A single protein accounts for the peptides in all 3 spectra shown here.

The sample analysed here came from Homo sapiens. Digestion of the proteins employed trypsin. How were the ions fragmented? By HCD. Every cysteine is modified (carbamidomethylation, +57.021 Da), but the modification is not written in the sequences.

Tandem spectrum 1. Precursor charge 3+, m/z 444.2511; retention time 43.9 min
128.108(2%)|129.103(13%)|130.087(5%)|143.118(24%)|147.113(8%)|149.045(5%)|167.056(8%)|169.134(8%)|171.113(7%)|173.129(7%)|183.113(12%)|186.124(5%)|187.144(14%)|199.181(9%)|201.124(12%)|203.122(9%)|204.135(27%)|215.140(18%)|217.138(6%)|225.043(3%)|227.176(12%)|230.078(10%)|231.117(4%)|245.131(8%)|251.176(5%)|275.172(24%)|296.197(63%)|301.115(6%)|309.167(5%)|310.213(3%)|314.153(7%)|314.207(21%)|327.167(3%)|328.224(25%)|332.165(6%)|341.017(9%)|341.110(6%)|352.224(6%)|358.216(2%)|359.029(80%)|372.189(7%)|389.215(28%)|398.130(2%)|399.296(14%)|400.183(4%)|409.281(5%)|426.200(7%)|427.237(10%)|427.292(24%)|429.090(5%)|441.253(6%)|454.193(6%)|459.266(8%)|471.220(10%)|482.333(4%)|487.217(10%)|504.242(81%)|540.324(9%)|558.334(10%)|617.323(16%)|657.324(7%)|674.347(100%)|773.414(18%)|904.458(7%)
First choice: VTLLMVGLDNAGK (very strong)
Fragment matches: [(147.113, "y1"), (204.135, "y2"), (275.172, "y3"), (389.215, "y4"), (504.242, "y5"), (617.323, "y6"), (309.167, "y6 2+"), (674.347, "y7"), (773.414, "y8"), (904.458, "y9"), (201.124, "b2"), (314.207, "b3"), (427.292, "b4"), (558.334, "b5"), (129.103, "y1-H2O"), (130.087, "y1-NH3"), (186.124, "y2-H2O"), (372.189, "y4-NH3"), (487.217, "y5-NH3"), (657.324, "y7-NH3"), (183.113, "b2-H2O"), (296.197, "b3-H2O"), (409.281, "b4-H2O"), (540.324, "b5-H2O"), (173.129, "a2"), (399.296, "a4"), (143.118, "internal GL-CO"), (171.113, "internal GL"), (187.144, "internal TL-CO"), (199.181, "internal LL-CO"), (203.122, "internal MV-CO"), (215.140, "internal TL"), (217.138, "internal LM-CO"), (227.176, "internal LL"), (230.078, "internal DN"), (231.117, "internal MV"), (245.131, "internal LM"), (301.115, "internal DNA"), (310.213, "internal TLL-H2O"), (328.224, "internal TLL"), (358.216, "internal LLM"), (400.183, "internal GLDN"), (459.266, "internal TLLM")]

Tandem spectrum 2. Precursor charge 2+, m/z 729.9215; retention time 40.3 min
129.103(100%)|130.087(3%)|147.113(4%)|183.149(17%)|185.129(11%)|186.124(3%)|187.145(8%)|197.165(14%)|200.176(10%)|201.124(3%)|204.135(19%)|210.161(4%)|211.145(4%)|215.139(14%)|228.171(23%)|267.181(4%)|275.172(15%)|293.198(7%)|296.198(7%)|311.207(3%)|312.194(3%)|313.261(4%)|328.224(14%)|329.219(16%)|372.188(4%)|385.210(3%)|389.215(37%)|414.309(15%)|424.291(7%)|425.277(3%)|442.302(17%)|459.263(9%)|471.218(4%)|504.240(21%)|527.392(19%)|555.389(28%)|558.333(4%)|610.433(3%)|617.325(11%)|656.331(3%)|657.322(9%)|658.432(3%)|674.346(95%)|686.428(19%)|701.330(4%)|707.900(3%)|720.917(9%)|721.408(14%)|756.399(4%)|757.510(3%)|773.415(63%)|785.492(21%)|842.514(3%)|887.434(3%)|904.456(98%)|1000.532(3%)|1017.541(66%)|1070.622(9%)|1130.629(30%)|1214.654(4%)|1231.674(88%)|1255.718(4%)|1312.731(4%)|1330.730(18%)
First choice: KVTLLMVGLDNAGK (very strong)
Fragment matches: [(147.113, "y1"), (204.135, "y2"), (275.172, "y3"), (389.215, "y4"), (504.240, "y5"), (617.325, "y6"), (674.346, "y7"), (773.415, "y8"), (904.456, "y9"), (1017.541, "y10"), (1130.629, "y11"), (1231.674, "y12"), (1330.730, "y13"), (228.171, "b2"), (329.219, "b3"), (442.302, "b4"), (555.389, "b5"), (686.428, "b6"), (785.492, "b7"), (842.514, "b8"), (1070.622, "b10"), (1255.718, "b12"), (1312.731, "b13"), (129.103, "y1-H2O"), (130.087, "y1-NH3"), (186.124, "y2-H2O"), (372.188, "y4-NH3"), (656.331, "y7-H2O"), (657.322, "y7-NH3"), (887.434, "y9-NH3"), (1214.654, "y12-NH3"), (210.161, "b2-H2O"), (211.145, "b2-NH3"), (311.207, "b3-H2O"), (312.194, "b3-NH3"), (424.291, "b4-H2O"), (425.277, "b4-NH3"), (200.176, "a2"), (414.309, "a4"), (527.392, "a5"), (658.432, "a6"), (720.917, "prec-H2O 2+"), (721.408, "prec-NH3 2+"), (187.145, "internal TL-CO"), (201.124, "internal VT"), (215.139, "internal TL"), (328.224, "internal TLL"), (385.210, "internal VGLD"), (459.263, "internal TLLM")]

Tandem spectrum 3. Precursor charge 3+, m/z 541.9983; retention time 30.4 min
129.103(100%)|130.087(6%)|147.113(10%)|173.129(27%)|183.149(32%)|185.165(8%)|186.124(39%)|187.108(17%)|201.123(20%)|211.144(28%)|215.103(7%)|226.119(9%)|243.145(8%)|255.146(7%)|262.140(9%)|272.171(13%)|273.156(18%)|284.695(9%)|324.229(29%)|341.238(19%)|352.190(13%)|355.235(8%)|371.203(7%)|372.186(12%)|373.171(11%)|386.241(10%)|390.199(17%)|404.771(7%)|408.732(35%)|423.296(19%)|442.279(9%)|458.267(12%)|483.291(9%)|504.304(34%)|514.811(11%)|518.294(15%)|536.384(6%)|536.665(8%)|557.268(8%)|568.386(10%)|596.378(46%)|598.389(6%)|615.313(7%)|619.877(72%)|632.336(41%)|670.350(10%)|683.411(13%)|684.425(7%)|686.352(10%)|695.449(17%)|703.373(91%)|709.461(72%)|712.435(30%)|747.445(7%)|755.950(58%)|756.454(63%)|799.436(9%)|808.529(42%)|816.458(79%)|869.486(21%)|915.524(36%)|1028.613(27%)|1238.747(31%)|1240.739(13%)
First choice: ISGKPILVLANKQDK (very strong)
Fragment matches: [(147.113, "y1"), (262.140, "y2"), (390.199, "y3"), (518.294, "y4"), (632.336, "y5"), (703.373, "y6"), (352.190, "y6 2+"), (816.458, "y7"), (408.732, "y7 2+"), (915.524, "y8"), (458.267, "y8 2+"), (1028.613, "y9"), (514.811, "y9 2+"), (1238.747, "y11"), (619.877, "y11 2+"), (712.435, "y13 2+"), (755.950, "y14 2+"), (504.304, "y14 3+"), (201.123, "b2"), (386.241, "b4"), (483.291, "b5"), (596.378, "b6"), (709.461, "b7"), (355.235, "b7 2+"), (808.529, "b8"), (404.771, "b8 2+"), (129.103, "y1-H2O"), (130.087, "y1-NH3"), (372.186, "y3-H2O"), (373.171, "y3-NH3"), (615.313, "y5-NH3"), (686.352, "y6-NH3"), (799.436, "y7-NH3"), (747.445, "y14-NH3 2+"), (173.129, "a2"), (568.386, "a6"), (183.149, "internal PI-CO"), (186.124, "internal GK"), (211.144, "internal PI"), (243.145, "internal NK"), (255.146, "internal SGK-H2O"), (273.156, "internal SGK"), (324.229, "internal PIL"), (371.203, "internal NKQ"), (423.296, "internal PILV"), (536.384, "internal PILVL"), (756.454, "y14 2+ isotope")]

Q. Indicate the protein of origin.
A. ADP-ribosylation factor-like protein 13B (ARL13B, Q3SXY8).

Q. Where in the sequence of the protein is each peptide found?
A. KVTLLMVGLDNAGK (21-34), VTLLMVGLDNAGK (22-34), ISGKPILVLANKQDK (120-134).

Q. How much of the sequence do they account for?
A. Together they cover 29 out of 428 residues (7%).